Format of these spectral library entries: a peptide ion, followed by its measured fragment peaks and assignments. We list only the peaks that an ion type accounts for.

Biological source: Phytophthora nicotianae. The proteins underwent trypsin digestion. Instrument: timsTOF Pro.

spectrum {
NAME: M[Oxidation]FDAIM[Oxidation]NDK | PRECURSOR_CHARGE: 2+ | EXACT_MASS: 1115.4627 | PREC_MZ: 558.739
262.145 / 62 <y(2)>
267.119 / 126 <a(2)>
410.142 / 209 <b(3)>
481.176 / 94 <b(4)>
523.217 / 356 <y(4)>
550.223 / 121 <parent-NH3++>
594.268 / 45 <b(5)>
636.305 / 383 <y(5)>
643.343 / 160 <y(6)-CH4SO>
707.342 / 524 <y(6)>
822.366 / 1000 <y(7)>
969.437 / 485 <y(8)>
}
P(correct): 99%